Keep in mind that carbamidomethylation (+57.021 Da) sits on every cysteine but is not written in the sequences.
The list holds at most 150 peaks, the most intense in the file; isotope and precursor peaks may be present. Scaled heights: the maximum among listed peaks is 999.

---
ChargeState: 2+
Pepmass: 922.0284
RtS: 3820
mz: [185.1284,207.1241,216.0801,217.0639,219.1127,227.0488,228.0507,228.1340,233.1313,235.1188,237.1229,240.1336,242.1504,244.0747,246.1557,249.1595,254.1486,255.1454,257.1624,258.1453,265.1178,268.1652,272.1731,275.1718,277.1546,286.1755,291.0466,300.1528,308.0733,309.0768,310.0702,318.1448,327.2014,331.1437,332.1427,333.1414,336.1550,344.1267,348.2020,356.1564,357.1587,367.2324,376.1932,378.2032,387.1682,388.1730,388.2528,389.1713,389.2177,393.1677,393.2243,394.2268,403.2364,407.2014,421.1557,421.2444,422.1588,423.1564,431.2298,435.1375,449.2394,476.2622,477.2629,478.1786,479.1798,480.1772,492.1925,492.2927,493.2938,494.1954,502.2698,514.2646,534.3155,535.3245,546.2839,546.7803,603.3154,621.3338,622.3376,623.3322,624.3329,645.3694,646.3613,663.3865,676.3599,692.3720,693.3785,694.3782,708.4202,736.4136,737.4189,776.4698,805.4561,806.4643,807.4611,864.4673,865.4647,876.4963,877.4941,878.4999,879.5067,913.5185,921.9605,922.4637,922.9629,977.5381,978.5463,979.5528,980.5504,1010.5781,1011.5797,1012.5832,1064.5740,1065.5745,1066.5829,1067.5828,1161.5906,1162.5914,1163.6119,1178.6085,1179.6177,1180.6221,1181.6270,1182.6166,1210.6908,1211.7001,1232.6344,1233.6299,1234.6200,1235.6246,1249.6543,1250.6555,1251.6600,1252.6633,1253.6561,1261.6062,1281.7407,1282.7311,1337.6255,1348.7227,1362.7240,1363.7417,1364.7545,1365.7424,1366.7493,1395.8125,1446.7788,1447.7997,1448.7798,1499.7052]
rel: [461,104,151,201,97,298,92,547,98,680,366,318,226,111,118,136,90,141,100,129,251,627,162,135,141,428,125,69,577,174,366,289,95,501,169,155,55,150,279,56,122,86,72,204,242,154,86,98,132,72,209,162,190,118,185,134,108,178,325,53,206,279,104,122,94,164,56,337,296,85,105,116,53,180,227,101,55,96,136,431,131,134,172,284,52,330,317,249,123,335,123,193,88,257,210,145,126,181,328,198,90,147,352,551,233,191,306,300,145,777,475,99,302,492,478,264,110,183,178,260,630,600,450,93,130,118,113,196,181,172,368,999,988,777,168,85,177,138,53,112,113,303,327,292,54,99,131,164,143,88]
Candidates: {"LATYLATVPHIQFLQK": "near certain, 99%"}
Modified residues: none; Calculated mass: 1842.0404 Da; Precursor mass error: +1.0 ppm; Matched intensity: 16%; Cleavages seen: 12 of 15; Measured neutral mass: 1842.042 Da
Peak annotations: 185.1284 (b2), 257.1624 (y2-H2O), 258.1453 (y2-NH3), 268.1652 (b3-H2O), 275.1718 (y2), 286.1755 (b3), 388.2528 (y3), 421.2444 (a4), 431.2298 (b4-H2O), 449.2394 (b4), 535.3245 (y4), 646.3613 (y5-NH3), 663.3865 (y5), 776.4698 (y6), 913.5185 (y7), 1010.5781 (y8), 1011.5797 (y8 iso1), 1012.5832 (y8 iso2), 1210.6908 (y10), 1211.7001 (y10 iso1), 1281.7407 (y11)
Apparently also in the isolation window: AVCM(+15.99)IANSTAIAEVFAR (2+, m/z 920.46): 246.1557 (y2), 331.1437 (b3), 393.2243 (y3), 478.1786 (b4), 492.2927 (y4), 621.3338 (y5), 692.3720 (y6), 805.4561 (y7), 876.4963 (y8), 977.5381 (y9), 1064.5740 (y10), 1178.6085 (y11), 1249.6543 (y12)

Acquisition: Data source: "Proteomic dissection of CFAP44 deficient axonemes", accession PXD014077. The material is from Leishmania mexicana MHOM/GT/2001/U1103. Recorded for this sample: strain: MHOM/GT/2001/U1103 Cas9 T7; material: flagellar skeletons (axonemes) of promastigotes; genotype: parental (Cas9 T7); extract: detergent- and salt-insoluble flagellar skeleton fraction. Protein digestion was performed with trypsin. The spectra come from Q Exactive, and fragmentation was by HCD.